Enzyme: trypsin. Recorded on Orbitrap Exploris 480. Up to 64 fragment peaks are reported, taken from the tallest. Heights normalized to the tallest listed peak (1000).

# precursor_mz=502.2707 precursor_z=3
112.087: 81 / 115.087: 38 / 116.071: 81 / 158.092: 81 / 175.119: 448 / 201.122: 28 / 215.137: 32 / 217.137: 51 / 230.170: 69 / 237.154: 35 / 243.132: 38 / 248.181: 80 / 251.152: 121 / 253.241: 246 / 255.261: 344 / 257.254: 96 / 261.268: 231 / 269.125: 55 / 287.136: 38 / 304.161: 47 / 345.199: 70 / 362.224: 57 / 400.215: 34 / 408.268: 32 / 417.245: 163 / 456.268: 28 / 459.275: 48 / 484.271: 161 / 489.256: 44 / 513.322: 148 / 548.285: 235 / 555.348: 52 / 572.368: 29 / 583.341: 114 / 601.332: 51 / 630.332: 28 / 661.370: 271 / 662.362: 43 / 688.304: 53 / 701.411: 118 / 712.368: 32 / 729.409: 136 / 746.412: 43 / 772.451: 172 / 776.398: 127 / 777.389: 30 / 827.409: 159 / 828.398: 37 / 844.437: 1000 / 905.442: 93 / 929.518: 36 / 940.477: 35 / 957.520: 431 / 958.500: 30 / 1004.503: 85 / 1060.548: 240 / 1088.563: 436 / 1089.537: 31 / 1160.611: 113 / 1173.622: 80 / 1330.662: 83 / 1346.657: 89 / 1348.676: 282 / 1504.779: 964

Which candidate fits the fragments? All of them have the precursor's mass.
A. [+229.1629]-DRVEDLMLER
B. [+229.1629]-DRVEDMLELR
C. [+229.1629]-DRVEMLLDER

[+229.1629]-DRVEDLMLER (A). b and y ions with a match: 16 for A, 13 for B and 11 for C.

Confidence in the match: 99%
Ions assigned:
112.09	R-17 immonium
158.09	y1-17
175.12	y1
215.14	internal LE-28
230.17	intact tag
243.13	internal LE
251.15	b2(2+)
287.14	y2-17
304.16	y2
345.20	b1
400.22	y3-17
417.25	y3
484.27	b2-17
548.29	y4
572.37	a3
583.34	b3-17
601.33	b8(2+)
661.37	y5
701.41	a4
729.41	b4
776.40	y6
827.41	b5-17
844.44	b5
905.44	y7
957.52	b6
1004.50	y8
1088.56	b7
1160.61	y9